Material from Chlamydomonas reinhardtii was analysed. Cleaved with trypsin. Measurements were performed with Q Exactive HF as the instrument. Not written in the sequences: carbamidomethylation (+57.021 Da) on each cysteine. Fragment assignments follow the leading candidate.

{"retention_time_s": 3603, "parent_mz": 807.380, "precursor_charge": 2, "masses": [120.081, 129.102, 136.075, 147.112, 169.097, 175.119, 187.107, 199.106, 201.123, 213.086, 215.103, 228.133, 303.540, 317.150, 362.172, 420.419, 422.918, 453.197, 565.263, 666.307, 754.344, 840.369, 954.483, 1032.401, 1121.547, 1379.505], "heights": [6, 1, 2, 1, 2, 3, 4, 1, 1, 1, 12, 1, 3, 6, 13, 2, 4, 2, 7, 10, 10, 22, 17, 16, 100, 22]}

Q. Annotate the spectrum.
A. 147.112 -> y(1)+ +K, 565.263 -> y(5)+, 666.307 -> y(6)+ +T, 840.369 -> y(8)+ +SS, 1121.547 -> y(11)+ +PAL, 215.103 -> b(2)+ +DV, 362.172 -> b(3)+ +F, 129.102 -> y(1)-H2O+, 187.107 -> a(2)+, 169.097 -> internal-PA, 201.123 -> internal-LS, 120.081 -> immonium F

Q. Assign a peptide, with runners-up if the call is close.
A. DVFMPALSSTMTEGK (firm)

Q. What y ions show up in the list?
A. y1, y5, y6, y8 and y11.

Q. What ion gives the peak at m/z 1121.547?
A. For m/z 1121.547, the assignment is y(11)+: the last 11 residues (PALSSTMTEGK), charge 1+.